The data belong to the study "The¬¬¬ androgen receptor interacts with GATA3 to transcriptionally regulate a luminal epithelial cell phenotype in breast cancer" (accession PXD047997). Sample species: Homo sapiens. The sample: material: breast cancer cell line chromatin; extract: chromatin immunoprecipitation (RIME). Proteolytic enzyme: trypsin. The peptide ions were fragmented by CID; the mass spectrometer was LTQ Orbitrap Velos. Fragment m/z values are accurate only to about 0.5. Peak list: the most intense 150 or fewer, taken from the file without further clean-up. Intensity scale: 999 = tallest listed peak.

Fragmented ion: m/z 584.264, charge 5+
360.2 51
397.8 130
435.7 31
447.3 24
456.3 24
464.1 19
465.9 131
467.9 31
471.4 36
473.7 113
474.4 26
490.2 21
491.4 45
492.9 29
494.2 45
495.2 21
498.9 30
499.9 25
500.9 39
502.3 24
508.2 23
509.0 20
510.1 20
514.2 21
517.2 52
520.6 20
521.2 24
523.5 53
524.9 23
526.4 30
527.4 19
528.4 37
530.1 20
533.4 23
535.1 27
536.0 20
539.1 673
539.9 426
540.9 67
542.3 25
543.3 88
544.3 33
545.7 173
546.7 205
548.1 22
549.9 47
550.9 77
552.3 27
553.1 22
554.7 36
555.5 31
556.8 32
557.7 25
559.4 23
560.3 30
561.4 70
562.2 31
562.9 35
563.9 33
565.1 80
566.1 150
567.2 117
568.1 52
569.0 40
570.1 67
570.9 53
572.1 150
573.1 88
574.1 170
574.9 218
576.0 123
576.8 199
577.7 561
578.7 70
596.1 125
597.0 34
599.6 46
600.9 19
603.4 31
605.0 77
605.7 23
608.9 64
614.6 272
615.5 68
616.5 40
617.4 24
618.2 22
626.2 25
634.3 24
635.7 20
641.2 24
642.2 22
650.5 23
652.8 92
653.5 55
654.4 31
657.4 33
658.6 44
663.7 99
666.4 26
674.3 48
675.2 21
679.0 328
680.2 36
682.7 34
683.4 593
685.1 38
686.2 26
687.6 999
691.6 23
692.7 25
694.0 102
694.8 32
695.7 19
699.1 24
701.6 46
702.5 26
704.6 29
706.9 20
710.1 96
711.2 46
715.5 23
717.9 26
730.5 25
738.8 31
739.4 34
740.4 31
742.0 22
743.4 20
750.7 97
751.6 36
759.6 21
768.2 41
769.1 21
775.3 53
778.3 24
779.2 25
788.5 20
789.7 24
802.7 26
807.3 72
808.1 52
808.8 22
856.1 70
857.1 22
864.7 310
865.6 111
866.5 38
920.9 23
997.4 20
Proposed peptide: GDPHYSFNHPFSINNLM(+15.99)SSSEQQHK, probability 0.85
PTMs: oxidation on M17
Calculated monoisotopic mass: 2916.2886 Da
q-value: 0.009
Species: Homo sapiens
Neutral mass: 2916.284 Da
Order not shown by the fragments: G1-S12, S18-K25
Peak annotations: b15++ at 864.7; b16+++ at 614.6; b10++ or b15+++ at 576.8; y8++ at 465.9; y10++ at 596.1; y12+++ at 473.7; b12++ at 694.0; b13++ or b20+++ at 750.7; y12++ at 710.1; y11++ at 652.8